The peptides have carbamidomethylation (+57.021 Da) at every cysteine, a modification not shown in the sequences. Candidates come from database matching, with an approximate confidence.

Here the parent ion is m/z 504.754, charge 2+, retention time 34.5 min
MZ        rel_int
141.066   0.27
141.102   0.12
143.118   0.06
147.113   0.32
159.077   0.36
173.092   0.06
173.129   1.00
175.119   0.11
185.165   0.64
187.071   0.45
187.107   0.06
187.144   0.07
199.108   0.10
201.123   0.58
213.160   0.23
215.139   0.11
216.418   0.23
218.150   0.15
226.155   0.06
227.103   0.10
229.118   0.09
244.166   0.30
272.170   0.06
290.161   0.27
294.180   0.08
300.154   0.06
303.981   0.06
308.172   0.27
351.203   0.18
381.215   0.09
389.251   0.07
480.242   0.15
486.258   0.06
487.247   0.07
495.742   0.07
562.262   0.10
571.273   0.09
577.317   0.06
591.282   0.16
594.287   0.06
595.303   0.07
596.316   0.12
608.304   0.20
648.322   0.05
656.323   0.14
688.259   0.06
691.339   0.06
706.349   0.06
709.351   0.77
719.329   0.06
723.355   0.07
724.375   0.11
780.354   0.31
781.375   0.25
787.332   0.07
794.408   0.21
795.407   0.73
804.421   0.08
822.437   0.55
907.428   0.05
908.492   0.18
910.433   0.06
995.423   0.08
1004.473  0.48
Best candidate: GELTQEGFK (confidence 0.99)
PTMs: none; Chemical formula: C44H69N11O16; Protein match: Heme oxygenase 1 (HMOX1, Q5E9F2); Precursor neutral mass: 1007.493 Da
Peak assignments: 147.113 y1+ | 159.077 a2+ | 187.071 b2+ | 294.180 y2+ | 300.154 b3+ | 351.203 y3+ | 480.242 y4+ | 495.742 precursor-H2O++ | 591.282 y5-NH3+ | 608.304 y5+ | 691.339 y6-H2O+ | 709.351 y6+ | 804.421 y7-H2O+ | 822.437 y7+

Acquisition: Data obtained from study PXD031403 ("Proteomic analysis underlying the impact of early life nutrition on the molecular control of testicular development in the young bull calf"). Taxon: Bos taurus. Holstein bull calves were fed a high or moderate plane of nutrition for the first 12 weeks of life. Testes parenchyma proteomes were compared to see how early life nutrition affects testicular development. Experimental condition: material: testes parenchyma. Proteolysis: trypsin. Measured on Q Exactive (HCD).